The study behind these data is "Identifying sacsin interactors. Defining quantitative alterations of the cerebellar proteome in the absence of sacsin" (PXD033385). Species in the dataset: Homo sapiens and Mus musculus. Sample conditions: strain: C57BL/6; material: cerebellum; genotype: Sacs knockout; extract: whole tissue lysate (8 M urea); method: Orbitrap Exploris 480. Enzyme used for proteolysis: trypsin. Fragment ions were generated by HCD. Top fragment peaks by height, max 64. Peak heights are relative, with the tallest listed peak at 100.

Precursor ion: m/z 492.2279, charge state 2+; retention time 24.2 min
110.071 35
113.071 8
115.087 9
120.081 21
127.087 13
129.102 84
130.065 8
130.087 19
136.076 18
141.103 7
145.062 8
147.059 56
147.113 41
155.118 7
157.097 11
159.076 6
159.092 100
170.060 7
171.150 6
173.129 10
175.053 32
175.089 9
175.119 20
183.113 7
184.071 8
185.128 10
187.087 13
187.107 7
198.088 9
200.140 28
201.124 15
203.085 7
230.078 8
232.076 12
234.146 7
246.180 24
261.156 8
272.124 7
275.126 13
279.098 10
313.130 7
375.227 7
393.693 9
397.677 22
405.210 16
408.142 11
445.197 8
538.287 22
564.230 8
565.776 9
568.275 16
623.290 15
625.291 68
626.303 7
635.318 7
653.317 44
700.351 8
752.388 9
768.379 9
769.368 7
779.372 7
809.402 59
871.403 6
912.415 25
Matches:
1. ACGVDYEVK (99%)
Mods: none | Elemental formula: C42H66N10O15S | Error: -1.8 ppm | Explained intensity: 43% | Cleavages seen: 8 of 8 | Precursor neutral mass: 982.441 Da | Order not fixed by the main ion series: none
Annotated peaks:
110.071 35 ?
113.071 8 ?
115.087 9 ?
120.081 21 ?
127.087 13 ?
129.102 84 y(1)-H2O
130.065 8 ?
130.087 19 y(1)-NH3
136.076 18 immonium Y
141.103 7 ?
145.062 8 ?
147.059 56 a(2)
147.113 41 y(1)
155.118 7 ?
157.097 11 ?
159.076 6 ?
159.092 100 ?
170.060 7 ?
171.150 6 ?
173.129 10 ?
175.053 32 b(2)
175.089 9 ?
175.119 20 ?
183.113 7 ?
184.071 8 ?
185.128 10 ?
187.087 13 ?
187.107 7 ?
198.088 9 ?
200.140 28 ?
201.124 15 ?
203.085 7 ?
230.078 8 ?
232.076 12 b(3)
234.146 7 ?
246.180 24 y(2)
261.156 8 ?
272.124 7 int. GVD
275.126 13 ?
279.098 10 ?
313.130 7 b(4)-H2O
375.227 7 y(3)
393.693 9 ?
397.677 22 ?
405.210 16 y(7)++
408.142 11 int. DYE
445.197 8 ?
538.287 22 y(4)
564.230 8 ?
565.776 9 ?
568.275 16 ?
623.290 15 ?
625.291 68 ?
626.303 7 ?
635.318 7 ?
653.317 44 y(5)
700.351 8 ?
752.388 9 y(6)
768.379 9 ?
769.368 7 ?
779.372 7 ?
809.402 59 y(7)
871.403 6 ?
912.415 25 y(8)